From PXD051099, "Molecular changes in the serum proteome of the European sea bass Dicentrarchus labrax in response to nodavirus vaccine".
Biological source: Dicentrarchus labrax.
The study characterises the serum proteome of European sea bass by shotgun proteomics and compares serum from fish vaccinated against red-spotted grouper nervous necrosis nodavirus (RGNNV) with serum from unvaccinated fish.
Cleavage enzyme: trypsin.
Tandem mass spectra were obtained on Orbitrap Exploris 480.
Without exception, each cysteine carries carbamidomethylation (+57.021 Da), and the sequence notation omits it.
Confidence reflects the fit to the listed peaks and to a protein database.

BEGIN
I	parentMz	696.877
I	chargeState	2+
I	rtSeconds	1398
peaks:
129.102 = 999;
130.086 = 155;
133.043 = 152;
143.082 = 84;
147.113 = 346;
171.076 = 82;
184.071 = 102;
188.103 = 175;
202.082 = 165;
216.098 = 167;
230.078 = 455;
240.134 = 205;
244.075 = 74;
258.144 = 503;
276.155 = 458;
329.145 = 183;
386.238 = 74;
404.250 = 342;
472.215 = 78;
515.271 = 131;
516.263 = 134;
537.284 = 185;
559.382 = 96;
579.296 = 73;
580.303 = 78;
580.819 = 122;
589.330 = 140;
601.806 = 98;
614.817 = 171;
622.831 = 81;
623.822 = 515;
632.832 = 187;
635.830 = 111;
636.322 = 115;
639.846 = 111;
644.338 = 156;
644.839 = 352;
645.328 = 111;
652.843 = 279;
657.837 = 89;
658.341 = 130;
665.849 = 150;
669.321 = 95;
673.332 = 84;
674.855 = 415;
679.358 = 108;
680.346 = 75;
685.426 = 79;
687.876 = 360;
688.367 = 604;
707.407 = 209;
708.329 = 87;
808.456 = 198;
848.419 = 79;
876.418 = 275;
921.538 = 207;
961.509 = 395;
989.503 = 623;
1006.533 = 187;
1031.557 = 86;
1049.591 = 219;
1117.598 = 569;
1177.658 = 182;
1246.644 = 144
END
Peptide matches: not identified
Neutral mass: 1391.739 Da